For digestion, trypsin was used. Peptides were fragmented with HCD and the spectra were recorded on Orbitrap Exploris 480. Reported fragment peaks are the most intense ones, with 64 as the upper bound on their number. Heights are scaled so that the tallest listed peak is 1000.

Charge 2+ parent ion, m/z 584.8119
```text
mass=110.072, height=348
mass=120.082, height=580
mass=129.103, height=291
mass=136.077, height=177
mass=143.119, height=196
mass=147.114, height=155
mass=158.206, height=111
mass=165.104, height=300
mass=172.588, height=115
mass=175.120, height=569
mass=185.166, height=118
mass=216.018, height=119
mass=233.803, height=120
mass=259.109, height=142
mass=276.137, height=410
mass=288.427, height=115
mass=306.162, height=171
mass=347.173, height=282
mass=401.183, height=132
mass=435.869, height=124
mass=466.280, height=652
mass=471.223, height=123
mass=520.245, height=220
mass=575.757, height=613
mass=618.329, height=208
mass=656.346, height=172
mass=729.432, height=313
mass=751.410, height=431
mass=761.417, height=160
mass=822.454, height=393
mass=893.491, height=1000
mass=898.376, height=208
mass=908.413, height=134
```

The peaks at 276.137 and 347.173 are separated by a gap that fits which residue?
Gap 71.036: alanine (A), residue mass 71.037.

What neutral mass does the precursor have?
First m/z − 1.00728, then × 2: 1167.609 Da.

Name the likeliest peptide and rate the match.
FQAAGVEPPPR
Reliability: 99%
Runners-up: -

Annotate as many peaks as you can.
y9 at 893.49, y4 at 466.28, immonium F at 120.08, y1 at 175.12, y7 at 751.41, b2 at 276.14, y8 at 822.45, b3 at 347.17, b2-17 at 259.11, b4-17 at 401.18

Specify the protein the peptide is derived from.
Type I-E CRISPR-associated protein Cas6/Cse3/CasE (cas6e, A0A4P6HZG2, Solidesulfovibrio carbinolicus), residues 113 to 123.